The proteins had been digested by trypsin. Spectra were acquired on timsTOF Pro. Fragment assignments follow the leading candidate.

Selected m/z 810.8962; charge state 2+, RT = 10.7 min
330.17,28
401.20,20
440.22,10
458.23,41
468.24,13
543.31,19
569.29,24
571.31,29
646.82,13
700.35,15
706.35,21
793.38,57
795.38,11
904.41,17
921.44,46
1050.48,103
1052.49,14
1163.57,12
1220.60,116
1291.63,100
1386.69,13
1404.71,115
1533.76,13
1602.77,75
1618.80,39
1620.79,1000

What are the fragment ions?
| m/z | ion |
|---|---|
| 468.24 | y4 |
| 569.29 | y5 +T |
| 706.35 | y6 +H |
| 793.38 | y7 +S |
| 921.44 | y8 +Q |
| 1050.48 | y9 +E |
| 1163.57 | y10 +I |
| 1220.60 | y11 +G |
| 1291.63 | y12 +A |
| 1404.71 | y13 +L |
| 1533.76 | y14 +E |
| 330.17 | b3 +SEL |
| 401.20 | b4 +A |
| 458.23 | b5 +G |
| 571.31 | b6 +I |
| 700.35 | b7 +E |
| 1052.49 | b10 +QSH |
| 904.41 | y8-NH3 |
| 1386.69 | y13-H2O |
| 440.22 | b5-H2O |
| 543.31 | a6 |
| 1620.79 | p |

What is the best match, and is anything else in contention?
SELAGIEQSHTSAYK
Confidence: secure
Other contenders: -

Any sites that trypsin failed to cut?
None were missed.